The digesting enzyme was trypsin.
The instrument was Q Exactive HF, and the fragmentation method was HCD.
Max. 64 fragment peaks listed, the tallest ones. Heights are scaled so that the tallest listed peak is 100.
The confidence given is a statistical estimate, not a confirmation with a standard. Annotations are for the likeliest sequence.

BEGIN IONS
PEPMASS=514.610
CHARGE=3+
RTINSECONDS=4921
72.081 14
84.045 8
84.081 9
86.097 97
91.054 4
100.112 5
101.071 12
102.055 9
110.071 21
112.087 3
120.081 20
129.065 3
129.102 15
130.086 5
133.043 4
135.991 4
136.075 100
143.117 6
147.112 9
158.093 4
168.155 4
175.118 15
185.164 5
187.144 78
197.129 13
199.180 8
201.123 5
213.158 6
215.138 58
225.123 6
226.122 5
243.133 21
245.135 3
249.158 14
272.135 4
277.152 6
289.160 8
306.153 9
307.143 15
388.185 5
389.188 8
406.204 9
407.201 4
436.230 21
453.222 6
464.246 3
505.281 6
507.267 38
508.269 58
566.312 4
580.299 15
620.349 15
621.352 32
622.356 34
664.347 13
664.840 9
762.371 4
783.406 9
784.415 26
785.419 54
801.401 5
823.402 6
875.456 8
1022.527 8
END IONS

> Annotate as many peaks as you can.
y1 +K: 147.112
y2 +C(cam): 307.143
y3 +V: 406.204
y4 +V: 505.281
y6 +QE: 762.371
y7 +I: 875.456
y8 +F: 1022.527
y9(2+) +H: 580.299
y11(2+) +PA: 664.347
b2 +TI: 215.138
y1-H2O: 129.102
y1-NH3: 130.086
y3-NH3: 389.188
b2-H2O: 197.129
a2: 187.144
internal PAH: 306.153
internal PAHF: 453.222
imm V: 72.081
imm E-H2O: 84.045
imm K-NH3: 84.081
imm L/I: 86.097
imm Q: 101.071
imm E: 102.055
imm H: 110.071
imm F: 120.081
imm C(cam): 133.043

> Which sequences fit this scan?
TIPAHFIQEVVC(cam)K - 0.99

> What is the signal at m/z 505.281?
The ion y4 accounts for m/z 505.281: the last 4 residues (VVCK), charge 1+.

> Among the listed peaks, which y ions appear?
y1, y2, y3, y4, y6, y7, y8, y9 and y11.